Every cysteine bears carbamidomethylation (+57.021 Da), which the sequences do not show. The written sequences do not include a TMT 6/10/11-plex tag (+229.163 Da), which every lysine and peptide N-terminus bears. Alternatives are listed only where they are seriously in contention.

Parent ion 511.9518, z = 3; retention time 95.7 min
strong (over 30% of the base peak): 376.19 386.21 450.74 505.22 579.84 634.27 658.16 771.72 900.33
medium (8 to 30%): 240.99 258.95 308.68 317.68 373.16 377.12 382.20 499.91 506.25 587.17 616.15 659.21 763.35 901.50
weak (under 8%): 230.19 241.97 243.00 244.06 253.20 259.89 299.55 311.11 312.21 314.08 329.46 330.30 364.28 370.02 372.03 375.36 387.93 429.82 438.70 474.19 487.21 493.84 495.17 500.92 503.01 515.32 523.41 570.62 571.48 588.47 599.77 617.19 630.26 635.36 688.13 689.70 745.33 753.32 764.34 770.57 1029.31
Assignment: DLEALEEEK (firm, 99%)
Calculated monoisotopic mass: 1532.8339 Da
Precursor error: -0.2 ppm
Share of listed intensity explained: 71%
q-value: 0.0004
Protein's organism: Mus musculus
Fragment ions: {"b8++": 579.84, "y1": 376.19, "b6++": 450.74, "y2": 505.22, "b5++": 386.21, "y3": 634.27, "b4": 658.16, "b6": 900.33, "y4-H2O++": 373.16, "y3++": 317.68, "y4++": 382.20, "y1 M+1": 377.12, "b6 M+1": 901.50, "b3": 587.17, "y2 M+1": 506.25, "b4 M+1": 659.21, "y4": 763.35, "y3 M+1": 635.36, "y4-H2O": 745.33, "y5++": 438.70, "y2-H2O": 487.21, "b7++": 515.32, "y2++": 253.20, "y6++": 474.19, "y4 M+1": 764.34}

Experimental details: Organisms in this study: Homo sapiens and Mus musculus. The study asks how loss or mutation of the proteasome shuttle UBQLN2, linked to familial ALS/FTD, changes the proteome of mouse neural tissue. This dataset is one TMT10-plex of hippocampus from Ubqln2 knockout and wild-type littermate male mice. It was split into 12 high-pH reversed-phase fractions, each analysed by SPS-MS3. Peptides were produced with trypsin as the protease. The peptide ions were fragmented by CID. MS2 resolution: low (0.5 m/z tolerance).